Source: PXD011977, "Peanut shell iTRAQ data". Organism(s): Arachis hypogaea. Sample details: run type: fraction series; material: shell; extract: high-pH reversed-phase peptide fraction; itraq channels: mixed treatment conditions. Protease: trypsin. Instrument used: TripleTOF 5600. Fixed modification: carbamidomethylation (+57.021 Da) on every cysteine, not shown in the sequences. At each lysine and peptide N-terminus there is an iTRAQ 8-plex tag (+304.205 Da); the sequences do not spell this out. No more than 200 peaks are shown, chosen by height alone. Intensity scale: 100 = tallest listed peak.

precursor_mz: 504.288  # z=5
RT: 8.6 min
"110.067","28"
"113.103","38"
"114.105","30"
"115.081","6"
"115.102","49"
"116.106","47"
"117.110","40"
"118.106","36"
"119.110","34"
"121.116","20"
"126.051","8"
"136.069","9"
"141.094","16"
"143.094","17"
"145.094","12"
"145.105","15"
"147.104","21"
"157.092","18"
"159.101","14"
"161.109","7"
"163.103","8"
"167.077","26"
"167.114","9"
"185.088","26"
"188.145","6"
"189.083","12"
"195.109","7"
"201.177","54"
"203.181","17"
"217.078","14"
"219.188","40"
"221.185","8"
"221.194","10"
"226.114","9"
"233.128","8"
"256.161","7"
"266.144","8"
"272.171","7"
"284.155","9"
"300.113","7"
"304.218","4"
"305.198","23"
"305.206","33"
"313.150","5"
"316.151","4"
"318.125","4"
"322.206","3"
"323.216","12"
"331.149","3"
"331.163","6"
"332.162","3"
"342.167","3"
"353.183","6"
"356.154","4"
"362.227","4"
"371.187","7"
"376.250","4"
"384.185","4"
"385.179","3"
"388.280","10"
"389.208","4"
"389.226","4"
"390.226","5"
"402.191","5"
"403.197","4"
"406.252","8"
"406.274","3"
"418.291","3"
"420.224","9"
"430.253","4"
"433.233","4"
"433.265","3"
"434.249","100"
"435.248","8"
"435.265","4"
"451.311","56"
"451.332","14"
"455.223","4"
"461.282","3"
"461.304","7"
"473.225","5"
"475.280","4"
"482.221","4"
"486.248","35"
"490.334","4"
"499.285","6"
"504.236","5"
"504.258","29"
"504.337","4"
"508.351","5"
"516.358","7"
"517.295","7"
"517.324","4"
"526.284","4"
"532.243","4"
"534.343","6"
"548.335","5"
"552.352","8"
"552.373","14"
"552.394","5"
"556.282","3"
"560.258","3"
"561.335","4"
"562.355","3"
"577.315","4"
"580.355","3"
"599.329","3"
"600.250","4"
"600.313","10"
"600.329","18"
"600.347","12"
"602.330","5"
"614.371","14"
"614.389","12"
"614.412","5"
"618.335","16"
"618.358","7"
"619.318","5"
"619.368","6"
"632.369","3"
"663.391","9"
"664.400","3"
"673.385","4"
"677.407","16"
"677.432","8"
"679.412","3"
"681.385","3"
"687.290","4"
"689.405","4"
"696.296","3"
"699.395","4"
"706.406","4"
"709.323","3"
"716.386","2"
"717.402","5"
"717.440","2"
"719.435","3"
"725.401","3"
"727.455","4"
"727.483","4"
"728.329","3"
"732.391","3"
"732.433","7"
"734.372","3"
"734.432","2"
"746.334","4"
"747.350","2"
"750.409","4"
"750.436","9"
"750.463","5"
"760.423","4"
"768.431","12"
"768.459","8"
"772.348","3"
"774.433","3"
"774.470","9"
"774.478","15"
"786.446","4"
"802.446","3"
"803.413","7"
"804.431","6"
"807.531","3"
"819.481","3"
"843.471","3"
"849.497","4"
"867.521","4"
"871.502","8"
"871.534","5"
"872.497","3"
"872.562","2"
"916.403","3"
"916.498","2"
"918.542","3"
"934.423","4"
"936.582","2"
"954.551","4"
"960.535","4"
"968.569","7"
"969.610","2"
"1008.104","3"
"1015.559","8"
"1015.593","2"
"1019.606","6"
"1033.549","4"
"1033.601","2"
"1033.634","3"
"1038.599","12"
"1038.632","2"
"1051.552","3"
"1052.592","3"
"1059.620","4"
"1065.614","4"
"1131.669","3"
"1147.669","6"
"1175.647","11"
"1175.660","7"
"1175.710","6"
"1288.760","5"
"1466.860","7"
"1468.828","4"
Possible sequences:
#1 EPSVSETKPSVSETK (confidence 99%)
Mods: only the fixed ones
Elemental formula: C88[13C]21H185N26[15N]3O37
Calculated monoisotopic mass: 2516.4102 Da
Share of listed intensity explained: 33%
Bond coverage: 8 of 14
From protein: Uncharacterized protein (Ahy_B03g062802, A0A444ZVR5)
Species: Arachis hypogaea
Order not fixed by the main ion series: P2-S3, E6-P9, S10-V11, S12-E13
Annotation:
  113.103 reporter ion
  114.105 reporter ion
  115.102 reporter ion
  116.106 reporter ion
  117.110 reporter ion
  118.106 reporter ion
  119.110 reporter ion
  121.116 reporter ion
  300.113 internal SET-H2O
  318.125 internal SET
  371.187 internal PSVS
  406.252 a1
  434.249 b1
  435.248 b1 isotope
  451.311 y1
  517.295 y7-H2O++
  534.343 y2-H2O
  552.373 y2
  600.329 b3-H2O
  618.335 b3
  663.391 y3-H2O
  664.400 y3-H2O isotope
  689.405 a4
  699.395 b4-H2O
  717.402 b4
  725.401 b8-NH3++
  750.436 y4-H2O
  768.431 y4
  804.431 b5
  849.497 y5-H2O
  954.551 y6
  1466.860 y8-NH3